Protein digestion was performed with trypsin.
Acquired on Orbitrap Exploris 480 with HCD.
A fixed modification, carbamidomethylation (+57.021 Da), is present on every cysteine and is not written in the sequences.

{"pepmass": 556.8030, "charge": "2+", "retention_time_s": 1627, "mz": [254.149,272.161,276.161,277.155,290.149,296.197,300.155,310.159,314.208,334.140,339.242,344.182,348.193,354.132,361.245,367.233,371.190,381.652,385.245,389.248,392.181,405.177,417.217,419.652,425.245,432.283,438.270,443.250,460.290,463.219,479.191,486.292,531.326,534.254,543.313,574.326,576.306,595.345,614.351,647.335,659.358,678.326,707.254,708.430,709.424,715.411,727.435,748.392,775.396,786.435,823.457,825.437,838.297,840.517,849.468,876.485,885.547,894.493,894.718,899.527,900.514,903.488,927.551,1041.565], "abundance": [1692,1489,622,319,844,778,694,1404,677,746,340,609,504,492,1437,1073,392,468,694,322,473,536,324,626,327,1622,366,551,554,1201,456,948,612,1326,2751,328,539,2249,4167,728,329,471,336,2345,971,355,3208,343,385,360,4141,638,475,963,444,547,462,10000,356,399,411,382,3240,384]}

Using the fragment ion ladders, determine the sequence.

The uncharged mass of the precursor at m/z 556.8030 (2+) is 1111.591 Da.

y ions in order from the C-terminus, measured from water plus a proton (19.018):
y 361.245: +342.227 = an unread stretch
y 432.283: +71.038 = A
y 595.345: +163.062 = Y
y 708.430: +113.085 = L/I
y 823.457: +115.027 = D
y 894.493: +71.036 = A
y 1041.565: +147.072 = F
Beyond the last y ion, up to the whole peptide (MH+): 71.03 = A

The b series is read from the N-terminus and starts from a proton (1.007):
b 290.149: +289.142 = an unread stretch
b 405.177: +115.028 = D

Combined: AFADLYA(342.227 Da). These steps give only the mass of each gap. L = Leu or Ile.

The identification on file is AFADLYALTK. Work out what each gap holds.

LTK weighs 342.227, for the gap of 342.227.
Calculated mass 1111.591 Da; observed 1111.591 Da.

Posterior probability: 99%
What each peak is: y8 = 894.493 | y7 = 823.457 | y6 = 708.430 | y5 = 595.345 | y4 = 432.283 | y3 = 361.245 | int ADLY = 463.219 | b3 = 290.149 | int FAD = 334.140 | int ADL = 300.155 | y8-18 = 876.485 | b4 = 405.177 | int LYA = 348.193 | int DLY = 392.181 | y9 = 1041.565
Further peaks fit a co-eluting peptide: ALSLLAGPLEK, charge 2, m/z 556.34; its peaks: b3 = 272.161 | b4 = 385.245 | y4 = 486.292 | y5 = 543.313 | y6 = 614.351 | y7 = 727.435 | y8 = 840.517 | y9 = 927.551